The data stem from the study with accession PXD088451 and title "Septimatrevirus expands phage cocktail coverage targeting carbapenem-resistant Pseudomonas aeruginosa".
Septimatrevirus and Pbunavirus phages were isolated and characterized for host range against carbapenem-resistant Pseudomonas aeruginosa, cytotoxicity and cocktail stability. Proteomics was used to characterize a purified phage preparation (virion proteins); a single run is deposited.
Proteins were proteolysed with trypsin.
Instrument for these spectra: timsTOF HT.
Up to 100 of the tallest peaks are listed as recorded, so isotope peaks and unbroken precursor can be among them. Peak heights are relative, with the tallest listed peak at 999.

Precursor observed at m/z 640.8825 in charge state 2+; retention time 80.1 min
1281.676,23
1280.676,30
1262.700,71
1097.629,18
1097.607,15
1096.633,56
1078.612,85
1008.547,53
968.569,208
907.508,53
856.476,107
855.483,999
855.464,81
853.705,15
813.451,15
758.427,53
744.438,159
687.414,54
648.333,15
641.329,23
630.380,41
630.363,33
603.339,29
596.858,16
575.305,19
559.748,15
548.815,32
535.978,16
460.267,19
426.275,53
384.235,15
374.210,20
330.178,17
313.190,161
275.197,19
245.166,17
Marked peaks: y3 (460.267); y5 (630.380); y6 (758.427); y7 (855.483); y8 (968.569); y9 (1096.633); y9++ (548.815); b3 (313.190); b4 (426.275); y10-NH3++ (596.858); y9 13C (1097.629)
Likeliest peptide: AIQLPQGLWVR 99%
Modified residues: none
Molecular formula: C60H97N17O14
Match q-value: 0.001
Cleavage: one end was not made by the enzyme